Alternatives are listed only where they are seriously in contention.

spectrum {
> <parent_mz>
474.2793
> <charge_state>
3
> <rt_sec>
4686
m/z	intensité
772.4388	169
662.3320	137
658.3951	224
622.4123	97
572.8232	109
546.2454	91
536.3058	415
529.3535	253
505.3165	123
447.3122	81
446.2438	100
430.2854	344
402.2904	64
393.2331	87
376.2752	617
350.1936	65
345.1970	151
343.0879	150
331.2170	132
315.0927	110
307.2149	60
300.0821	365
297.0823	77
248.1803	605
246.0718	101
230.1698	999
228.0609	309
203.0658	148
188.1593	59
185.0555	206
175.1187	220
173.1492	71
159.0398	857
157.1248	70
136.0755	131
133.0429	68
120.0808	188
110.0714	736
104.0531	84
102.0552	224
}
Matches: {"[TMT6plex]-TVVENIC[Carbamidomethyl]K[TMT6plex]": "99%"}
Mods: a TMT 6/10/11-plex tag on the N-terminus, carbamidomethylation on C7 and a TMT 6/10/11-plex tag on K8
Formula: C56[13C]8H111N13[15N]2O18S
Intensity explained: 39%
Backbone bonds with an ion: 7 of 7
Protein match: Nuclear pore complex protein Nup107 (Nup107, Q8BH74)
Protein positions: 639-646
Species: Mus musculus
Measured neutral mass: 1419.816 Da
Peaks accounted for:
376.2752 → y1
536.3058 → y2
331.2170 → b1
430.2854 → b2
529.3535 → b3
658.3951 → b4
772.4388 → b5
402.2904 → a2
102.0552 → immonium E
133.0429 → immonium C(cam)
230.1698 → whole tag

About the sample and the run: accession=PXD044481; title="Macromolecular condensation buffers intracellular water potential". The sample was taken from Mus musculus. Conditions of this sample: material: primary lung fibroblasts; tmt channels: control, hypoosmotic, hyperosmotic, low temperature, high temperature (duplicates) mixed in one run. Protease: trypsin. Spectra were recorded on Q Exactive using HCD fragmentation.